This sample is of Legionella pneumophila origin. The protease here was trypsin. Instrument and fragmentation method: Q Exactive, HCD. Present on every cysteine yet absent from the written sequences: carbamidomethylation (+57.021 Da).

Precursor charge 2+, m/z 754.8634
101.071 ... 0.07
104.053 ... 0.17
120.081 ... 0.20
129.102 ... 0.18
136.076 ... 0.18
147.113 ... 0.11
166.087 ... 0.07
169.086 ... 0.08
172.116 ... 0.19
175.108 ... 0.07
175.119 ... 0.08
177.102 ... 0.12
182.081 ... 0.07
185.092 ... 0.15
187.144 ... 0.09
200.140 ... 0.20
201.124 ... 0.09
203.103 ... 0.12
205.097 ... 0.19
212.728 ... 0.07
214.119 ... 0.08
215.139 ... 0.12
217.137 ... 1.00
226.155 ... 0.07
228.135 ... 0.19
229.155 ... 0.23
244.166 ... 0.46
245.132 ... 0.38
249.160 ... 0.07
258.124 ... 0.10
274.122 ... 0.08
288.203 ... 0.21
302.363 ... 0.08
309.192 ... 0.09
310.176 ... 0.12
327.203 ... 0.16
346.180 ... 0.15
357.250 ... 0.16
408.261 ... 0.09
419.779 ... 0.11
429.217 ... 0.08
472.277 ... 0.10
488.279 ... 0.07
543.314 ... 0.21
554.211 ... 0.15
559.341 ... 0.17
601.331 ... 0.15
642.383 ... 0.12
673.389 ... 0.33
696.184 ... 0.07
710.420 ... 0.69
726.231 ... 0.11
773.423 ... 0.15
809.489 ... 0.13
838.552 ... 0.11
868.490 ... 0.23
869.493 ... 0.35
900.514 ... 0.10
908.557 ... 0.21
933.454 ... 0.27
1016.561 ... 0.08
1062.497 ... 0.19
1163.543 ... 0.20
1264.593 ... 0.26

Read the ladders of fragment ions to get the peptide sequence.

Charge 2+ and m/z 754.8634 put the neutral mass of the precursor at 1507.712 Da.

The y-ion series, read from the C-terminus, with a start of 19.018 (water plus a proton):
y1 147.113: +128.095 = K
y2 244.166: +97.053 = P
y3 357.250: +113.084 = L/I
y4 472.277: +115.027 = D
y5 543.314: +71.037 = A
y6 642.383: +99.069 = V
y7 773.423: +131.040 = M
y8 933.454: +160.031 = C(+57.02)
y9 1062.497: +129.043 = E
y10 1163.543: +101.046 = T
y11 1264.593: +101.050 = T
Whole peptide (MH+) minus the last y ion: 244.13 = a gap that could be F + P, or L/I + M

For the b series, read from the N-terminus and start from a proton (1.007):
b2 245.132: +244.125 = a gap that could be F + P, or L/I + M
b3 346.180: +101.048 = T

From these steps alone: [gap 244.125]TTECMVADLPK. Any L could be I.

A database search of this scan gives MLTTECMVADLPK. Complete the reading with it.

Gap 244.125 -> ML (244.125)
Its calculated mass is 1507.708 Da, and the precursor gives 1507.712.

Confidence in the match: 99%
Fragment matches:
m/z 104.053: Imm-M
m/z 129.102: y1-H2O
m/z 147.113: y1
m/z 217.137: a2
m/z 226.155: y2-H2O
m/z 244.166: y2
m/z 245.132: b2
m/z 346.180: b3
m/z 357.250: y3
m/z 429.217: b4-H2O
m/z 472.277: y4
m/z 543.314: y5
m/z 642.383: y6
m/z 773.423: y7
m/z 933.454: y8
m/z 1062.497: y9
m/z 1163.543: y10
m/z 1264.593: y11